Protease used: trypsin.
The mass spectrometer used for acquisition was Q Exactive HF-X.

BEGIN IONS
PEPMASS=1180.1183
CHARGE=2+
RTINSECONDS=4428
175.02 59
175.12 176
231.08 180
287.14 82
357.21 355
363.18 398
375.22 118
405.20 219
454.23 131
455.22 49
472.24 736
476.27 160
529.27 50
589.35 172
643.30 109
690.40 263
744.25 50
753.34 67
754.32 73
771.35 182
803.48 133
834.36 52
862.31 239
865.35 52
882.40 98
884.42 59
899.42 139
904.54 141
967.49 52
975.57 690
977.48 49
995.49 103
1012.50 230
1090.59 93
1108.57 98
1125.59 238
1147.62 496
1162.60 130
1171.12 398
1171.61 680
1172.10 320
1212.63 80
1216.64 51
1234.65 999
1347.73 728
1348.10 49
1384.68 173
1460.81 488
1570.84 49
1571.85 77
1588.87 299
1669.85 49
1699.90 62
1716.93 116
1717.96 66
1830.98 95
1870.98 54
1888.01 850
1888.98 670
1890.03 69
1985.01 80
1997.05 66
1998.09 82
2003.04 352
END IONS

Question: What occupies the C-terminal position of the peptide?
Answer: Arginine (R)

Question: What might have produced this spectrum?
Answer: KLDN[Deamidated]GNQQLLSGN[Deamidated]ATLTLIGMR (secure)

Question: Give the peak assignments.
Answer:
* 1234.65 = y_12
* 1888.01 = y_18
* 472.24 = b_4
* 1347.73 = y_13
* 975.57 = y_9
* 1171.61 = precursor-NH3^2
* 1147.62 = y_11
* 1460.81 = y_14
* 1171.12 = precursor-H2O^2
* 363.18 = y_3
* 357.21 = b_3
* 2003.04 = y_19
* 1588.87 = y_15
* 690.40 = y_6
* 1125.59 = b_10
* 1012.50 = b_9
* 771.35 = b_7
* 175.12 = y_1
* 1384.68 = b_13
* 589.35 = y_5
* 476.27 = y_4
* 904.54 = y_8
* 899.42 = b_8
* 803.48 = y_7
* 454.23 = b_4-H2O
* 1716.93 = y_16
* 643.30 = b_6
* 995.49 = b_9-NH3
* 882.40 = b_8-NH3
* 1108.57 = b_10-NH3
* 1830.98 = y_17
* 1090.59 = y_10
* 1985.01 = y_19-H2O
* 1212.63 = b_11
* 1571.85 = y_15-NH3
* 753.34 = b_7-H2O
* 1997.05 = b_19
* 1699.90 = y_16-NH3
* 1870.98 = y_18-NH3
* 1216.64 = y_12-H2O
* 529.27 = b_5
* 1570.84 = y_15-H2O
* 455.22 = b_4-NH3
* 1669.85 = b_16

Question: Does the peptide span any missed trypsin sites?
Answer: 1, namely after K1.

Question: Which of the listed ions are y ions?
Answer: y1, y3, y4, y5, y6, y7, y8, y9, y10, y11, y12, y13, y14, y15, y16, y17, y18 and y19.